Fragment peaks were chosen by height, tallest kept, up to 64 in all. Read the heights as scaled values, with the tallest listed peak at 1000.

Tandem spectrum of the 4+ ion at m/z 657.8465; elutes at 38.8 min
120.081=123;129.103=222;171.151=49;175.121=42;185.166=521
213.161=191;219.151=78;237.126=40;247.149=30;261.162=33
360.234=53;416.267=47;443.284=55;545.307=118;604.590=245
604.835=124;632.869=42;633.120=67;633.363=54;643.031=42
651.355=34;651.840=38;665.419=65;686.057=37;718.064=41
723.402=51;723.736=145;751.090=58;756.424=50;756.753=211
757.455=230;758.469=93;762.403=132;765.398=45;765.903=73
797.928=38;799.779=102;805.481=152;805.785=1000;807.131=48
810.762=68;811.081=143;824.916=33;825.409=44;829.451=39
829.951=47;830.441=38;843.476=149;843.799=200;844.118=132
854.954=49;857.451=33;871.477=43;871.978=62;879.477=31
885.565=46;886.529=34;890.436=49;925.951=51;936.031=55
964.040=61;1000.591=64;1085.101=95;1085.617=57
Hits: {"VVNRPVIAMEVTDIVPPWNEAIK, carrying a potassium ion in place of a proton (+37.956 Da) at an undetermined site": 0.40, "none of these": 0.60}
Precursor neutral mass: 2627.357 Da
Labelled peaks:
- 129.103: y1-H2O
- 171.151: a2
- 416.267: b8-H2O^2
- 665.419: b6
- 810.762: y21^3
- 824.916: y14^2
- 857.451: y7
- 890.436: y15^2
- 925.951: y16^2

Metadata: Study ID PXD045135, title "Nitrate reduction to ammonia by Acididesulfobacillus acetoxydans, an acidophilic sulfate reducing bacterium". Organism: Acididesulfobacillus acetoxydans. enzyme=trypsin. Instrument: Orbitrap Exploris 480 (fragmentation by HCD).